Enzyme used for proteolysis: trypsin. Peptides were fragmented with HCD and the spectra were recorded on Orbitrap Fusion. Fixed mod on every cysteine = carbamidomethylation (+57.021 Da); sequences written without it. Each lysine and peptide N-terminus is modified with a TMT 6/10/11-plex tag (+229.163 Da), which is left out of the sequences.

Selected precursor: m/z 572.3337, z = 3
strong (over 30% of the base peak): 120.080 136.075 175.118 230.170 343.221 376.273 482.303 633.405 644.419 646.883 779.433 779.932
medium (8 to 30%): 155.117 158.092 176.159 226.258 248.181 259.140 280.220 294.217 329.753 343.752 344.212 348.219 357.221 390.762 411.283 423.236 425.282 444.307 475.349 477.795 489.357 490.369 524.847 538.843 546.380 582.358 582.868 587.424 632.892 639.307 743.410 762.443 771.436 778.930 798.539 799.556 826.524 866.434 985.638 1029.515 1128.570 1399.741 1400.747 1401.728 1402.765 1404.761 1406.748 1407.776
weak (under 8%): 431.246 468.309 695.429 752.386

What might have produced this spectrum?
1. KVYNISEFTR (secure)

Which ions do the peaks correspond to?
ion	m/z
tag ion	230.170
b4^2	482.303
y1	175.118
imm. F	120.080
b7^2	646.883
imm. Y	136.075
b6^2	582.358
y5	639.307
b1^2	294.217
y3	423.236
b3^2	425.282
b5^2	538.843
b2^2	343.752
y9	1128.570
y7	866.434
y2-NH3	259.140
b1	587.424
y1-NH3	158.092
y6	752.386

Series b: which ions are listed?
b1, b2, b3, b4, b5, b6 and b7.

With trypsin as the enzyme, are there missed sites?
missed=1; after K1.